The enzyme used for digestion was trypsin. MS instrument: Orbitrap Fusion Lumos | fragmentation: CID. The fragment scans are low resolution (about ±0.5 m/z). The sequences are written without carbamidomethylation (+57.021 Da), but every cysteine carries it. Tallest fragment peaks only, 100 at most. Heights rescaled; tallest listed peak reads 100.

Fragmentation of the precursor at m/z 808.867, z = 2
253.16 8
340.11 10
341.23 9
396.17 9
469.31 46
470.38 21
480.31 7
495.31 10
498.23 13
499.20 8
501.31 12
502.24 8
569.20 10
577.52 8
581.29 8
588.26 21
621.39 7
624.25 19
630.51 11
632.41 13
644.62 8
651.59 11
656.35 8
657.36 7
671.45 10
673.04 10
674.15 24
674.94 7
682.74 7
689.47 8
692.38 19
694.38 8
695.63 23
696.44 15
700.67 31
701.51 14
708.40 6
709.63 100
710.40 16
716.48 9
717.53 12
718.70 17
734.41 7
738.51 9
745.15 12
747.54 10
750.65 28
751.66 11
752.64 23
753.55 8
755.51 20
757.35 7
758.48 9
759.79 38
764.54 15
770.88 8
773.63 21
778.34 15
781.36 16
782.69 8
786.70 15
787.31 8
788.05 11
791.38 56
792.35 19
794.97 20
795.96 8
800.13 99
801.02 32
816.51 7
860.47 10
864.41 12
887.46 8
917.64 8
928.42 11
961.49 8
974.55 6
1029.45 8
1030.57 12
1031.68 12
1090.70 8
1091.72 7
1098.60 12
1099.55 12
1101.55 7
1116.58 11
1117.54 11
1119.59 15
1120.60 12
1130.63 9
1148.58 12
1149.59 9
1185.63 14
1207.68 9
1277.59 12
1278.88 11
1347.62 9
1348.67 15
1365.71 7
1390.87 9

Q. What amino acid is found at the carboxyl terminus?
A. It is tyrosine (Y).

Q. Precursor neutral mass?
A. Take the m/z, subtract 1.00728, multiply what remains by 2, and you get 1615.719 Da.

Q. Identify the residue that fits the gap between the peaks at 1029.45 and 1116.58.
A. Gap 87.13: serine (S), residue mass 87.03.

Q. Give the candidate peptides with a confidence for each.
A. AVVCASTGNTSASASAY (prob. 99%)

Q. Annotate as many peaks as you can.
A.
y2+: 253.16
y3+: 340.11
y5-H2O+: 480.31
y5+: 498.23
b5+: 501.31
y6+: 569.20
b6+: 588.26
y7+: 656.35
b7-H2O+: 671.45
b7+: 689.47
y8+: 757.35
p-H2O++: 800.13
b9+: 860.47
y10+: 928.42
b10+: 961.49
y11+: 1029.45
b12-H2O+: 1101.55
y12+: 1116.58
b12+: 1119.59
b12+ isotope: 1120.60
b14+: 1277.59
y14+ or b15-NH3+: 1347.62

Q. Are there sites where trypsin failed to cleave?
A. Zero.